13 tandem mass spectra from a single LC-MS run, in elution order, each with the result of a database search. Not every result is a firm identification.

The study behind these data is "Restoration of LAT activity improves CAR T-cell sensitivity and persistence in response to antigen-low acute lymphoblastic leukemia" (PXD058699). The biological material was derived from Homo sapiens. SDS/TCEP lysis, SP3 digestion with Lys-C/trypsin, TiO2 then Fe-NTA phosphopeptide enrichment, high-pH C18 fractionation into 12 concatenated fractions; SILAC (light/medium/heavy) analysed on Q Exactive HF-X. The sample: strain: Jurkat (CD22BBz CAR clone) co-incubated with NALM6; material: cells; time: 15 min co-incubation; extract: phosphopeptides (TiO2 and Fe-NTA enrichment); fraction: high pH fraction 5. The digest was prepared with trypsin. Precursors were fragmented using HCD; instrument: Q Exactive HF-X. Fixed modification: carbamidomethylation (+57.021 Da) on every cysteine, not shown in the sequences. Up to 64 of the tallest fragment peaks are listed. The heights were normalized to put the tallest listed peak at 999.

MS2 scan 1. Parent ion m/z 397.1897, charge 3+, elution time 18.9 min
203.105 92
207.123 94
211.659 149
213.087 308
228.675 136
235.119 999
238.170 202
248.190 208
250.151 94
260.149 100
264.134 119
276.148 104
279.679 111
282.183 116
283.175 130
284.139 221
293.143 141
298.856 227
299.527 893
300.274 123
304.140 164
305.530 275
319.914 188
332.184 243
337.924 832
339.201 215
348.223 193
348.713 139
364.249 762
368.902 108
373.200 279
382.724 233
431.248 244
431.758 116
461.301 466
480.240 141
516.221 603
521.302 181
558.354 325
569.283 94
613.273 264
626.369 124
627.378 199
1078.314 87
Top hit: ETPHS[+79.9663]PPGGVK[+4.0251] (0.99)
Explained peaks: {"364.249": "y4", "461.301": "y5", "558.354": "y6", "213.087": "b2-H2O", "431.248": "y9-H3PO4²⁺", "382.724": "y8-H3PO4²⁺", "627.378": "y7-H3PO4", "480.240": "y9²⁺", "279.679": "y6²⁺", "203.105": "a2"}

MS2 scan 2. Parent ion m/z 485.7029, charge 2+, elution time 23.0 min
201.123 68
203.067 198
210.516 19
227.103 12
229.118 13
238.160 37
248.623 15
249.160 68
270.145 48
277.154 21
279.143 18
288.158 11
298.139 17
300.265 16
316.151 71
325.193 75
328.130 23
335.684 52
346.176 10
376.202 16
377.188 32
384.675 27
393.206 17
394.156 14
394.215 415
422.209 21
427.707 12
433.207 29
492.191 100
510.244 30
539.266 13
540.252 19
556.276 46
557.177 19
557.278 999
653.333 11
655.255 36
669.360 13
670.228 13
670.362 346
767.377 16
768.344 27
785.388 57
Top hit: SDLYS[+79.9663]SGR[+6.0201] (0.95)
Explained peaks: {"557.278": "y5-H3PO4", "394.215": "y4-H3PO4", "670.362": "y6-H3PO4", "203.067": "b2", "492.191": "y4", "325.193": "y3", "316.151": "b3", "249.160": "int. LY-CO", "201.123": "int. DL-CO", "785.388": "y7-H3PO4", "335.684": "y6-H3PO4²⁺", "238.160": "y2", "655.255": "y5", "384.675": "y6²⁺", "768.344": "y6", "328.130": "y5²⁺", "277.154": "int. LY", "279.143": "y5-H3PO4²⁺", "298.139": "b3-H2O", "229.118": "int. DL", "288.158": "a3"}

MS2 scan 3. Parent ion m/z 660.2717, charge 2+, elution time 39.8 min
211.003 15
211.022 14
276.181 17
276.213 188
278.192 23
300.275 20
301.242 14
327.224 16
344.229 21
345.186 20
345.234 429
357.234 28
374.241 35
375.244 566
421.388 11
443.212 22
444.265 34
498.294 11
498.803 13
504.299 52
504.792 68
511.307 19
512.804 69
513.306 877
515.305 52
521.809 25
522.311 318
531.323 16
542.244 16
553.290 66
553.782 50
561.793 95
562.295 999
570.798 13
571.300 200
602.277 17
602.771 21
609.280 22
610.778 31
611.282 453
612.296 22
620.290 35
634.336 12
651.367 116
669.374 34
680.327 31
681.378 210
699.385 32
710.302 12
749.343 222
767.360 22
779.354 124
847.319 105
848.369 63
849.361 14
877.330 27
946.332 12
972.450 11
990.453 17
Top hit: unassigned

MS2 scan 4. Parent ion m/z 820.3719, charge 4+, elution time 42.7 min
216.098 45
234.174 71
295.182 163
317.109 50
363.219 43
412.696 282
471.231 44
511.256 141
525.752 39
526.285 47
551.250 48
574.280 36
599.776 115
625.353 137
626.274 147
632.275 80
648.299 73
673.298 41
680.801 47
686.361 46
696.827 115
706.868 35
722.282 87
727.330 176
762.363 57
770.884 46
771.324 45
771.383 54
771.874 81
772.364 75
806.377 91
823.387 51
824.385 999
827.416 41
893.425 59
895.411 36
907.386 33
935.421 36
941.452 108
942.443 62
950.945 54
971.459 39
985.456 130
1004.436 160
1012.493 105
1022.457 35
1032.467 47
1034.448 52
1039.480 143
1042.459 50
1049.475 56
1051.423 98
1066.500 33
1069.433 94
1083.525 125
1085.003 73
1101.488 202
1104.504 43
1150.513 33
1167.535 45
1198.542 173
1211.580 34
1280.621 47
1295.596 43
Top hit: TK[+4.0251]EYVSNDAAQS[+79.9663]DDEEK[+4.0251]LQSQPTDTDGGR[+6.0201] (0.99)
Explained peaks: {"824.385": "y8", "412.696": "y8²⁺", "727.330": "y7", "295.182": "y3", "626.274": "y6", "1039.480": "y10", "511.256": "y5", "625.353": "b5", "985.456": "y18-H3PO4²⁺", "1083.525": "b10", "941.452": "b8", "1012.493": "b9", "806.377": "y8-H2O", "1085.003": "y20-H3PO4²⁺", "234.174": "b2", "942.443": "y17-NH3²⁺", "893.425": "y16²⁺", "1049.475": "y19-H3PO4²⁺", "950.945": "y17²⁺", "771.383": "y14²⁺", "1034.448": "y18²⁺", "317.109": "int. SND", "1280.621": "y12", "680.801": "b12-H2O²⁺", "526.285": "b4", "1167.535": "y11", "216.098": "int. QS", "471.231": "b8²⁺", "363.219": "b3", "827.416": "y15-NH3²⁺", "935.421": "y9-NH3", "1022.457": "y10-NH3", "706.868": "y13²⁺", "1211.580": "b11", "1150.513": "y11-NH3", "1066.500": "b10-NH3"}

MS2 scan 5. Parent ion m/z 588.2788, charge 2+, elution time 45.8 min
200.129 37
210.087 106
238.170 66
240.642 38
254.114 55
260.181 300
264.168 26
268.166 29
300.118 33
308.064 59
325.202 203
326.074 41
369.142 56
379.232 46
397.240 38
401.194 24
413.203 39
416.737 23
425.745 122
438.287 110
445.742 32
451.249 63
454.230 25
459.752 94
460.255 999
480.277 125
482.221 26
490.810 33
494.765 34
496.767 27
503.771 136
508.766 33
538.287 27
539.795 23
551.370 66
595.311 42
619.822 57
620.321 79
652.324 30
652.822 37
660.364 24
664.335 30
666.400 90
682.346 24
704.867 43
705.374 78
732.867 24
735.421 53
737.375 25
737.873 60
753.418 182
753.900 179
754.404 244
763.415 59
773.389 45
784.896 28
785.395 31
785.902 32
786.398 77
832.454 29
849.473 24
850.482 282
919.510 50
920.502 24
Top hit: ASS[+79.9663]PSDIISSK[+4.0251] (0.98)
Explained peaks: {"460.255": "y9-H3PO4²⁺", "850.482": "y8", "325.202": "y3", "503.771": "y10-H3PO4²⁺", "425.745": "y8²⁺", "438.287": "y4", "666.400": "y6", "551.370": "y5", "238.170": "y2", "308.064": "b3-H2O", "735.421": "y7-H2O", "919.510": "y9-H3PO4", "326.074": "b3", "413.203": "int. PSDI", "300.118": "int. PSD", "416.737": "y8-H2O²⁺"}

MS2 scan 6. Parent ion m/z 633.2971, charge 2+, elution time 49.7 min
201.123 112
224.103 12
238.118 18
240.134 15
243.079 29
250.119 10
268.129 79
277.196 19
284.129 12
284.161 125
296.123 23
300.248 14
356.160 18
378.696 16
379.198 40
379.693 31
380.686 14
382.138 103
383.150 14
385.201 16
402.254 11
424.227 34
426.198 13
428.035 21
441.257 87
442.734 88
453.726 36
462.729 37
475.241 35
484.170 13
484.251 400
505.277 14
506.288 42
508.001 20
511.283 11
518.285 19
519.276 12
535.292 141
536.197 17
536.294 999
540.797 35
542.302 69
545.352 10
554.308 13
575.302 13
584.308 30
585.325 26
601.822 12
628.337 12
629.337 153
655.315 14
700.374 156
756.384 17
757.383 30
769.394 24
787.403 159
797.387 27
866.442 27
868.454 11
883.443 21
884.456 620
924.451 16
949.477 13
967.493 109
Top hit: SLT[+79.9663]PSASTPYR[+6.0201] (0.99)
Explained peaks: {"884.456": "y8", "484.251": "y9-H3PO4²⁺", "787.403": "y7", "700.374": "y6", "629.337": "y5", "284.161": "b3-H3PO4", "201.123": "b2", "967.493": "y9-H3PO4", "382.138": "b3", "442.734": "y8²⁺", "441.257": "y3", "542.302": "y4", "540.797": "y10-H3PO4²⁺", "424.227": "y3-NH3", "584.308": "p-H3PO4²⁺", "866.442": "y8-H2O", "769.394": "y7-H2O", "385.201": "y7-H2O²⁺"}

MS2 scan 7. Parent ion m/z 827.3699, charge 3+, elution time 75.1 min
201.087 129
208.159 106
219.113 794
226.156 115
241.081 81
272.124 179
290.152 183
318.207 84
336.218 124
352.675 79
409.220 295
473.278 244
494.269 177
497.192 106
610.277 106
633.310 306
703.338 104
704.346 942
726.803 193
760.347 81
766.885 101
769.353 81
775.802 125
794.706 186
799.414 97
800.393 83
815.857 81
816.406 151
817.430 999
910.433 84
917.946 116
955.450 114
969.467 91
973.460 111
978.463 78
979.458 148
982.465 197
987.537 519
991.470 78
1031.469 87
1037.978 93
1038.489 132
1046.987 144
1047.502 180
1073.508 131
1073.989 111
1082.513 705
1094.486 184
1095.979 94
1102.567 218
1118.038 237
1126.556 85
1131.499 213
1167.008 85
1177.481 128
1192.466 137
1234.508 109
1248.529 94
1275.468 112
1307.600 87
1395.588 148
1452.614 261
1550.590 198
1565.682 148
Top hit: FAAEEAR[+6.0201]ES[+79.9663]DWDGIIACHQGK[+4.0251] (0.99)
Explained peaks: {"817.430": "y7", "704.346": "y6", "219.113": "b2", "1082.513": "y19-H3PO4²⁺", "987.537": "y9", "633.310": "y5", "409.220": "y7²⁺", "1452.614": "b13-H3PO4", "473.278": "y4", "1118.038": "y20-H3PO4²⁺", "1102.567": "y10", "1131.499": "y19²⁺", "1550.590": "b13", "982.465": "y17-H3PO4²⁺", "726.803": "b13-H3PO4²⁺", "794.706": "p-H3PO4³⁺", "1094.486": "b10-H3PO4", "290.152": "b3", "272.124": "int. AAE", "494.269": "y9²⁺", "1395.588": "b12-H3PO4", "1565.682": "b14-H3PO4", "979.458": "b9-H3PO4", "1046.987": "y18-H3PO4²⁺", "1192.466": "b10", "201.087": "int. AE", "775.802": "b13²⁺", "336.218": "y3", "917.946": "y16-H3PO4²⁺", "497.192": "int. ACHQ", "208.159": "y2", "1095.979": "y18²⁺", "1031.469": "y17²⁺", "1167.008": "y20²⁺", "318.207": "y3-H2O", "910.433": "b8", "800.393": "y7-NH3", "352.675": "y6²⁺"}

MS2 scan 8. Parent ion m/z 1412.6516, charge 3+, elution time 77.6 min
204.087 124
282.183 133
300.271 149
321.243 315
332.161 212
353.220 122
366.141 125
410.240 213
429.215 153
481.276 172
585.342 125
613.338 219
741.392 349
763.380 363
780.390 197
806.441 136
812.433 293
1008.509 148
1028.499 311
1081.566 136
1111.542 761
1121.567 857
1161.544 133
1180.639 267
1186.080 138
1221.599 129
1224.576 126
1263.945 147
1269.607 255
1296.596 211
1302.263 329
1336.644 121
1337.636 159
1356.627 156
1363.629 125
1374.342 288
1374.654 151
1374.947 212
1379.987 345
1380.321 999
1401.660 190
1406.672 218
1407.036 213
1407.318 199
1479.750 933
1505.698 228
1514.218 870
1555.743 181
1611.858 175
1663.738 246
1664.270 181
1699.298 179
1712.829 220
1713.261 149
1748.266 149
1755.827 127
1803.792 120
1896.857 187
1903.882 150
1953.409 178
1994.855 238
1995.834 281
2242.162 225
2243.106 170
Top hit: APYPALQASET[+79.9663]PEETEAEPESTSEK[+4.0251]PSDVNTEETSVAVK[+4.0251] (0.75); or APYPALQAS[+79.9663]ETPEETEAEPESTSEK[+4.0251]PSDVNTEETSVAVK[+4.0251] (0.10)
Explained peaks for the leading candidate: {"1380.321": "p-H3PO4³⁺ iso1", "1479.750": "y14", "1514.218": "y28²⁺", "1121.567": "y21²⁺", "1111.542": "b11-H3PO4", "741.392": "b7", "1379.987": "p-H3PO4³⁺", "1302.263": "y36³⁺", "321.243": "y3", "1028.499": "b10", "812.433": "b8", "1180.639": "y11", "1994.855": "b18", "1505.698": "y28-NH3²⁺", "613.338": "b6", "1406.672": "p-H2O³⁺", "410.240": "int. PALQ", "332.161": "b3", "1896.857": "b18-H3PO4", "1555.743": "y29-H3PO4²⁺", "1699.298": "y32-H3PO4²⁺", "1611.858": "y15", "481.276": "int. PALQA", "1337.636": "b13-H3PO4", "1356.627": "y37³⁺", "429.215": "b4", "1903.882": "y36-H3PO4²⁺", "1748.266": "y32²⁺", "1008.509": "y19²⁺", "1186.080": "y22²⁺", "1081.566": "y10", "806.441": "y15²⁺", "282.183": "int. PAL", "1221.599": "y23²⁺", "585.342": "a6", "1336.644": "y25²⁺", "1803.792": "y33-NH3²⁺"}

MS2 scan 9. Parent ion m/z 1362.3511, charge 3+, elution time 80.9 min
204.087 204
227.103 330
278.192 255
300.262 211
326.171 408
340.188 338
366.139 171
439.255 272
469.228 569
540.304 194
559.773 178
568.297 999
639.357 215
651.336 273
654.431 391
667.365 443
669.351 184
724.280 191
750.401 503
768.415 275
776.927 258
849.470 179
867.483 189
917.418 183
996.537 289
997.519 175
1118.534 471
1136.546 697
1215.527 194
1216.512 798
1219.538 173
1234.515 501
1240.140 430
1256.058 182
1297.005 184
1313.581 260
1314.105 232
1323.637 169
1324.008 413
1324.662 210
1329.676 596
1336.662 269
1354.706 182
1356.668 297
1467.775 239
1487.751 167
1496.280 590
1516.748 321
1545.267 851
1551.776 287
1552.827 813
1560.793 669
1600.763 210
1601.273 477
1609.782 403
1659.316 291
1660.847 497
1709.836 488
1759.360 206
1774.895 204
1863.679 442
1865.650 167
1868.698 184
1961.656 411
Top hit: VPEIEVTVEGPNNNNPQTSAVR[+6.0201]T[+79.9663]PTQTNGSNVPFK[+4.0251]PR[+6.0201] (0.50); or VPEIEVTVEGPNNNNPQTS[+79.9663]AVR[+6.0201]TPTQTNGSNVPFK[+4.0251]PR[+6.0201] (0.20); or VPEIEVTVEGPNNNNPQT[+79.9663]SAVR[+6.0201]TPTQTNGSNVPFK[+4.0251]PR[+6.0201] (0.10); or VPEIEVTVEGPNNNNPQTSAVR[+6.0201]TPTQTNGS[+79.9663]NVPFK[+4.0251]PR[+6.0201] (0.05)
Explained peaks for the leading candidate: {"568.297": "b5", "1545.267": "y28²⁺", "1552.827": "y14", "1329.676": "p-H3PO4³⁺", "1496.280": "y28-H3PO4²⁺", "469.228": "int. PEIE", "750.401": "b7-H2O", "1660.847": "y31-H3PO4²⁺", "1709.836": "y31²⁺", "1601.273": "b30-H2O²⁺ iso1", "667.365": "b6", "1240.140": "y22²⁺", "326.171": "b3", "654.431": "y5", "340.188": "int. PEI", "227.103": "int. PE", "1516.748": "y27²⁺", "1356.668": "p-NH3³⁺", "1659.316": "y30²⁺", "996.537": "b9", "768.415": "b7", "439.255": "b4", "776.927": "y14²⁺", "278.192": "y2", "1467.775": "y27-H3PO4²⁺", "1600.763": "b30-H2O²⁺", "1759.360": "y32²⁺", "1774.895": "y33-H3PO4²⁺", "540.304": "a5", "867.483": "b8", "849.470": "b8-H2O"}

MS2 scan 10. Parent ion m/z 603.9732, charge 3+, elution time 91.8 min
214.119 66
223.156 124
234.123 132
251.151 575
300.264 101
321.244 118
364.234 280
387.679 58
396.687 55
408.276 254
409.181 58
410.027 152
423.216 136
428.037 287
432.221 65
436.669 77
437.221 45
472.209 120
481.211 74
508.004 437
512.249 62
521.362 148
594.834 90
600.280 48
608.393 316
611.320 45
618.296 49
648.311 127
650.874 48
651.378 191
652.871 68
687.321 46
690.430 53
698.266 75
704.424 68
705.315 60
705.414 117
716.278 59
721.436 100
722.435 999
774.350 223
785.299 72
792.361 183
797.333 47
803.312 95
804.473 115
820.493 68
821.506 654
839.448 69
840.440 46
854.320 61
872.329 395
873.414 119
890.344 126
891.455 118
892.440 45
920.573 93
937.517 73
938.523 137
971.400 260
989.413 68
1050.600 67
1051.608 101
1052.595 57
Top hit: SSPHGS[+79.9663]LGSVVNSLSGLK[+4.0251] (0.70); or SS[+79.9663]PHGSLGSVVNSLSGLK[+4.0251] (0.25)
Explained peaks for the leading candidate: {"722.435": "y7", "821.506": "y8", "872.329": "b9-H2O", "608.393": "y6", "971.400": "b10-H2O", "408.276": "y4", "792.361": "b9-H3PO4", "521.362": "y5", "648.311": "b7-H3PO4", "890.344": "b9", "321.244": "y3", "705.414": "y7-NH3", "804.473": "y8-NH3", "803.312": "b8", "920.573": "y9", "436.669": "b9-H2O²⁺", "785.299": "b8-H2O", "989.413": "b10", "704.424": "y7-H2O", "214.119": "int. VN", "409.181": "b4", "396.687": "b9-H3PO4²⁺"}

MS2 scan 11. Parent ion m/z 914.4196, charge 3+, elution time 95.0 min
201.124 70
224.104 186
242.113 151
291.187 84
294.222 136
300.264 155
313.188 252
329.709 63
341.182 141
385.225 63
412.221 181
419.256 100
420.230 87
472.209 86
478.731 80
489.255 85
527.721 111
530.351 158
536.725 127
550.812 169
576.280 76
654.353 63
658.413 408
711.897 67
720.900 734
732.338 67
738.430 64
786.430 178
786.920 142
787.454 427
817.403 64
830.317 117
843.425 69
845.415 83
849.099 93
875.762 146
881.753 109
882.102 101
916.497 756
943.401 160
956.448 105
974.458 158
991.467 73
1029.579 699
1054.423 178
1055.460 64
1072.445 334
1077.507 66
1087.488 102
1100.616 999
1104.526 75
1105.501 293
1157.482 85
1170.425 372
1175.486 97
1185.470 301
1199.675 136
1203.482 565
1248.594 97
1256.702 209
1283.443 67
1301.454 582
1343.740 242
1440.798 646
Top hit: R[+6.0201]QES[+79.9663]SSS[+79.9663]LEMPSGVALEEGAHVLR[+6.0201] (0.25); or R[+6.0201]QES[+79.9663]SS[+79.9663]SLEMPSGVALEEGAHVLR[+6.0201] (0.25); or R[+6.0201]QESS[+79.9663]SS[+79.9663]LEMPSGVALEEGAHVLR[+6.0201] (0.15); or R[+6.0201]QESS[+79.9663]S[+79.9663]SLEMPSGVALEEGAHVLR[+6.0201] (0.15)
Explained peaks for the leading candidate: {"1100.616": "y10", "916.497": "y8", "720.900": "y14²⁺", "1029.579": "y9", "1440.798": "y14", "1301.454": "b10", "1203.482": "b10-H3PO4", "787.454": "y7", "658.413": "y6", "1170.425": "b9", "1072.445": "b9-H3PO4", "1343.740": "y13", "1256.702": "y12", "224.104": "int. PSG-H2O", "412.221": "int. PSGVA", "786.430": "y15²⁺", "550.812": "y10²⁺", "943.401": "b8-H3PO4", "530.351": "y4", "242.113": "int. PSG", "341.182": "int. PSGV", "294.222": "y2", "1199.675": "y11", "536.725": "b9-H3PO4²⁺", "830.317": "b7-H3PO4", "881.753": "p-H3PO4³⁺", "420.230": "b3", "472.209": "b8-H3PO4²⁺", "489.255": "b4-H3PO4", "291.187": "b2", "576.280": "b5-H3PO4", "1283.443": "b10-H2O", "711.897": "y14-H2O²⁺", "385.225": "y7-H2O²⁺", "329.709": "y6²⁺"}

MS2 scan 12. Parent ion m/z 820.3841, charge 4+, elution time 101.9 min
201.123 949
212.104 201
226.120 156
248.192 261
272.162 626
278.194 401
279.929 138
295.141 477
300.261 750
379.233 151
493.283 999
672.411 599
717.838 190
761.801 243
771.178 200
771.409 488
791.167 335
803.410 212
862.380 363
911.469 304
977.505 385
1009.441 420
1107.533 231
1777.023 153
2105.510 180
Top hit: TVAISDAAQLPHDYCTTPGGTLFSTT[+79.9663]PGGTR[+6.0201] (0.30); or TVAISDAAQLPHDYCTTPGGTLFS[+79.9663]TTPGGTR[+6.0201] (0.20); or TVAISDAAQLPHDYCTTPGGTLFST[+79.9663]TPGGTR[+6.0201] (0.10)
Explained peaks for the leading candidate: {"493.283": "y5", "201.123": "b2", "272.162": "b3", "1009.441": "y9", "862.380": "y8", "911.469": "y9-H3PO4", "212.104": "int. PGG", "717.838": "y14²⁺"}

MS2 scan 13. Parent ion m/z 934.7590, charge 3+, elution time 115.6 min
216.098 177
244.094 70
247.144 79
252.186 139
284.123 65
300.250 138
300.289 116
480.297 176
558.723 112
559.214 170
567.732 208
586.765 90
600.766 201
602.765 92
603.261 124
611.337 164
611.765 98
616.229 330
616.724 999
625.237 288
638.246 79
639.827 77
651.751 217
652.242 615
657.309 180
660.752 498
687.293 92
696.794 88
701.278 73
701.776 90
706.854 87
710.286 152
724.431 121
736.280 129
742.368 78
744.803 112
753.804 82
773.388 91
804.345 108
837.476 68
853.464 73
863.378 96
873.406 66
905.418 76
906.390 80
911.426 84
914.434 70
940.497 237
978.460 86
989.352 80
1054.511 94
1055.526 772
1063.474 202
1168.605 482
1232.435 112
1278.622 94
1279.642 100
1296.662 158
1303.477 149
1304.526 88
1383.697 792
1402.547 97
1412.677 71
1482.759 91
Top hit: QY[+79.9663]SHHSSVQDAVSQLDSELMDITK[+4.0251] (0.50); or QYS[+79.9663]HHSSVQDAVSQLDSELMDITK[+4.0251] (0.20); or QYSHHS[+79.9663]SVQDAVSQLDSELMDITK[+4.0251] (0.15); or QYSHHSS[+79.9663]VQDAVSQLDSELMDITK[+4.0251] (0.10)
Explained peaks for the leading candidate: {"616.724": "b10-NH3²⁺", "1383.697": "y12", "1055.526": "y9", "652.242": "b11-NH3²⁺", "660.752": "b11²⁺", "1168.605": "y10", "616.229": "b10-H2O²⁺", "625.237": "b10²⁺", "940.497": "y8", "651.751": "b11-H2O²⁺", "216.098": "int. SQ", "480.297": "y4", "559.214": "b9-NH3²⁺", "611.337": "y5", "1296.662": "y11", "710.286": "b12²⁺", "1303.477": "b11-NH3", "252.186": "y2", "1232.435": "b10-NH3", "744.803": "b13-H2O²⁺", "558.723": "b9-H2O²⁺", "1279.642": "y11-NH3", "1402.547": "b12-NH3", "1482.759": "y13", "701.776": "b12-NH3²⁺", "753.804": "b13²⁺", "989.352": "b8-NH3", "639.827": "y11-H2O²⁺", "701.278": "b12-H2O²⁺", "853.464": "y7", "244.094": "int. QD"}